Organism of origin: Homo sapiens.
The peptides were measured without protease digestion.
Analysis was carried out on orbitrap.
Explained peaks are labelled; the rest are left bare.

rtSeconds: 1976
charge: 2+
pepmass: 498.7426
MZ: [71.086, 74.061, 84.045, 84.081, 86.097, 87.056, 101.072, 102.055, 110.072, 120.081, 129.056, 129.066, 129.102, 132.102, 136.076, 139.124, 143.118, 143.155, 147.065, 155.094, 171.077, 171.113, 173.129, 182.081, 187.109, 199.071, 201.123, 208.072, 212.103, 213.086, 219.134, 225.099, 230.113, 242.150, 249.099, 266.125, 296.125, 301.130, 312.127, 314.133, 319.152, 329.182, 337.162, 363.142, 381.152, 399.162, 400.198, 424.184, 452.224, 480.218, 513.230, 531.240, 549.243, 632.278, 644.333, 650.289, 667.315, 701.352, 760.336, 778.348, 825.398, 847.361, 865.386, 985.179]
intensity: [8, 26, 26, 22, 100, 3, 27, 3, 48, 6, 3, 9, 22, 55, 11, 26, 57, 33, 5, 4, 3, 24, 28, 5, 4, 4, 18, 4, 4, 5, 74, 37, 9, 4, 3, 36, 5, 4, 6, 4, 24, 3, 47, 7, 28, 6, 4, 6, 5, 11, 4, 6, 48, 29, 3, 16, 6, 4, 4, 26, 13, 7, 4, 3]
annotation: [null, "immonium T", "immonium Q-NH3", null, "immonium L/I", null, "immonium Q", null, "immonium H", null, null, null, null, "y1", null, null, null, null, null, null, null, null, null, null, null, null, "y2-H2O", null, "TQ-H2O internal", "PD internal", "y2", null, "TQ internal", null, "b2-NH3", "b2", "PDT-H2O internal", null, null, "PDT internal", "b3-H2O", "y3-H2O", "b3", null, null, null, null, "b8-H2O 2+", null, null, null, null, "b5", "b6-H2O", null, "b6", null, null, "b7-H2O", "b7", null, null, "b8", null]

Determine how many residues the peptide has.
9 residues in total.

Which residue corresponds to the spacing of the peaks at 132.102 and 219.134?
The separation is 87.032, consistent with serine (S) at residue mass 87.032.

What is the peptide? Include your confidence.
HQAPDTQSI, 99%

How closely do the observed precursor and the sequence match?
Calculation gives m/z 498.7409, hence an error of +3.4 ppm.